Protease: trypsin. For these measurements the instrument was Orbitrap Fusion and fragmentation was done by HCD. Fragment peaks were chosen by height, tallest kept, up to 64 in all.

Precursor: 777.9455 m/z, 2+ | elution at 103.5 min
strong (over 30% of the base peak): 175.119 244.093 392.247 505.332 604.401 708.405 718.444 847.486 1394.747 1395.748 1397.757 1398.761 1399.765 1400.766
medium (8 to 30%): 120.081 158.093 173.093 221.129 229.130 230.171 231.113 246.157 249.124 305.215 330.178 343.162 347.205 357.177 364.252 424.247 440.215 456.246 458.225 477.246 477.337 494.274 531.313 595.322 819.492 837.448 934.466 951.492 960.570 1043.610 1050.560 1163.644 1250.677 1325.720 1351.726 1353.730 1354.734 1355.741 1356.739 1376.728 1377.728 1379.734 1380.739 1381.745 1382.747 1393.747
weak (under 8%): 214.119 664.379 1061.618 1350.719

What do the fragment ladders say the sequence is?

The neutral mass is 1553.876 Da for the 2+ precursor at m/z 777.9455.

The y series goes from the C-terminus, and its starting value is water plus a proton (19.018):
y1 175.119: +156.101 = R
y2 246.157: +71.038 = A
y3 347.205: +101.048 = T
y4 494.274: +147.069 = F
y5 595.322: +101.048 = T
y6 708.405: +113.083 = L/I
y7 837.448: +129.043 = E
y8 951.492: +114.044 = N
y9 1050.560: +99.068 = V
y10 1163.644: +113.084 = L/I
Interval from the last y ion to the full peptide (MH+): 391.24 = S with the terminal +304.21

b series from the N-terminal end, starting value H+ (1.007):
b1 392.247: +391.240 = S with the terminal +304.21
b2 505.332: +113.085 = L/I
b3 604.401: +99.069 = V
b4 718.444: +114.043 = N
b5 847.486: +129.042 = E
b6 960.570: +113.084 = L/I
b7 1061.618: +101.048 = T

Matched to (tmtpro)-SLVNELTFTAR, 1553.874 Da calc. The steps do not tell L from I, so the letters chosen there are not shown by the ladders.

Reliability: high, 99%
Explained peaks: y1 = 175.119, y2 = 246.157, y3 = 347.205, y4 = 494.274, y5 = 595.322, y6 = 708.405, y7 = 837.448, y8 = 951.492, y9 = 1050.560, y10 = 1163.644, b1 = 392.247, b2 = 505.332, b3 = 604.401, b4 = 718.444, b5 = 847.486, b6 = 960.570, b7 = 1061.618, y1-NH3 = 158.093, y2-NH3 = 229.130, y3-NH3 = 330.178, y4-NH3 = 477.246, y8-NH3 = 934.466, b7-H2O = 1043.610, a1 = 364.252, a2 = 477.337, a5 = 819.492, internal-TA = 173.093, internal-VN = 214.119, internal-TF-CO = 221.129, internal-TF-H2O = 231.113, internal-NE = 244.093, internal-TF = 249.124, internal-VNE = 343.162, internal-NEL = 357.177, internal-LVNE = 456.246, internal-NELT = 458.225, immonium F = 120.081, whole tag = 305.215